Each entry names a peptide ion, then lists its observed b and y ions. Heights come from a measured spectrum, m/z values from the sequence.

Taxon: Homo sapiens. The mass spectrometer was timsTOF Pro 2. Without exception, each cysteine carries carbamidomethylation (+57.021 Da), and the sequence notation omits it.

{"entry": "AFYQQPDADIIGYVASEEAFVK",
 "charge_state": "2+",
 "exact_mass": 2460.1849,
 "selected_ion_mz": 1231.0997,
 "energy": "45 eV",
 "mz": [382.176,638.293,735.346,809.404,880.441,921.410,979.509,1036.437,1149.521,1199.594,1262.605,1581.758],
 "intensity": [52.2,77.2,34.8,45.7,57.6,39.1,27.2,41.3,100.0,13.0,40.2,41.3],
 "label": ["b3","b5","b6","y7","y8","b8","y9","b9","b10","y11","b11","b14"]}

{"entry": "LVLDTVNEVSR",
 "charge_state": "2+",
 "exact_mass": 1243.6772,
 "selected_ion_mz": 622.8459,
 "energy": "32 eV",
 "mz": [213.160,262.151,326.244,361.219,441.271,490.262,542.318,604.305,641.387,703.373,755.430,804.421,884.472,919.448,983.541,1032.532,1070.573,1131.600],
 "intensity": [29.4,7.6,14.0,7.2,15.6,13.4,9.4,66.9,11.0,45.4,12.1,40.5,7.6,100.0,1.6,89.6,6.8,6.6],
 "label": ["b2","y2","b3","y3","b4","y4","b5","y5","b6","y6","b7","y7","b8","y8","b9","y9","b10","y10"]}

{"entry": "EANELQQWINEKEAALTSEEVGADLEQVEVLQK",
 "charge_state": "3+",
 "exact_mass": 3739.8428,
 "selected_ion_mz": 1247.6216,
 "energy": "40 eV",
 "mz": [275.171,487.324,616.366,715.435,842.402,843.493,972.536,1028.503,1157.545,1193.621,1200.647,1207.079,1235.590,1271.109,1328.706,1513.715],
 "intensity": [88.5,74.4,92.3,50.0,32.1,100.0,55.1,14.1,75.6,75.6,12.8,93.6,76.9,75.6,30.8,65.4],
 "label": ["y2","y4","y5","y6","b14²⁺","y7","y8","b18²⁺","b20²⁺","y22²⁺","y10","b21²⁺","b22²⁺","b23²⁺","y12","b27²⁺"]}